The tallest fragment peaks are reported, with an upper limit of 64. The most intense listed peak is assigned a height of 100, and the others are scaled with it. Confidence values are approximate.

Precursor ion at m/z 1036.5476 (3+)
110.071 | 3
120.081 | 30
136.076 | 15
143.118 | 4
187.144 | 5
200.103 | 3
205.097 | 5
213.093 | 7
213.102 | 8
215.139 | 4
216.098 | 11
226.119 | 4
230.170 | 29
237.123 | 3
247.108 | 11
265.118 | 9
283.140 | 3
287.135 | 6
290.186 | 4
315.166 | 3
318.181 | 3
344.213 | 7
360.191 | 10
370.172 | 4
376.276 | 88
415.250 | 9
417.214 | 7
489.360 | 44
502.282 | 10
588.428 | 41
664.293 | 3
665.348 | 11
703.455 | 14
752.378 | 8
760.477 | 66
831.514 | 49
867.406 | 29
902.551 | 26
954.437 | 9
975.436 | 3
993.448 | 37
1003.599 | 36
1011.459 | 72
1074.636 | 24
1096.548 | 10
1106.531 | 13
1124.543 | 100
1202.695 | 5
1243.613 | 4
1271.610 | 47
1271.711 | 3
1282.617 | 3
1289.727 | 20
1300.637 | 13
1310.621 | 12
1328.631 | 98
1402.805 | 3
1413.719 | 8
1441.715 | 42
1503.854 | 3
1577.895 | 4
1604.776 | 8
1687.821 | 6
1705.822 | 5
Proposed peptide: [+229.1629]-NASYSDSGLFGIYTISQATAAGDVIK[+229.1629] - 0.99
Elemental formula: C133[13C]8H221N31[15N]2O45 | Calculated mass: 3106.6228 Da | Intensity explained: 94% | Protein: Cytochrome b-c1 complex subunit 2, mitochondrial (UQCRC2, P22695) | Position in protein: 327-352 | Cleavage: one end was not made by the enzyme
Fragment annotation: 376.276 -> y1 | 489.360 -> y2 | 588.428 -> y3 | 703.455 -> y4 | 760.477 -> y5 | 831.514 -> y6 | 902.551 -> y7 | 1003.599 -> y8 | 1074.636 -> y9 | 1202.695 -> y10 | 1289.727 -> y11 | 1402.805 -> y12 | 1503.854 -> y13 | 344.213 -> b1 | 415.250 -> b2 | 502.282 -> b3 | 665.348 -> b4 | 752.378 -> b5 | 867.406 -> b6 | 954.437 -> b7 | 1011.459 -> b8 | 1124.543 -> b9 | 1271.610 -> b10 | 1328.631 -> b11 | 1441.715 -> b12 | 1604.776 -> b13 | 1705.822 -> b14 | 1271.711 -> y11-H2O | 993.448 -> b8-H2O | 1106.531 -> b9-H2O | 1310.621 -> b11-H2O | 1687.821 -> b14-H2O | 1096.548 -> a9 | 1243.613 -> a10 | 1300.637 -> a11 | 1413.719 -> a12 | 187.144 -> int(TI-CO) | 200.103 -> int(QA) | 205.097 -> int(FG) | 215.139 -> int(TI) | 216.098 -> int(SQ) | 237.123 -> int(YT-CO) | 247.108 -> int(YT-H2O) | 265.118 -> int(YT) | 287.135 -> int(SQA) | 315.166 -> int(ATAA) | 318.181 -> int(GLF) | 120.081 -> imm F | 136.076 -> imm Y | 230.170 -> whole tag

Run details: The specimen is from Homo sapiens. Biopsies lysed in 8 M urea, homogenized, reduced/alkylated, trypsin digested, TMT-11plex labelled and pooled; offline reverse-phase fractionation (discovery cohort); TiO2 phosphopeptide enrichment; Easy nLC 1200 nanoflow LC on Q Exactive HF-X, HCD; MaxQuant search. Conditions of this sample: material: esophageal biopsy; multiplexed: Barrett's esophagus, paired adjacent normal and non-Barrett's control biopsies. Proteolysis: trypsin. Source instrument: Q Exactive HF-X. The software merged each recognised isotope cluster into one peak at charge 1.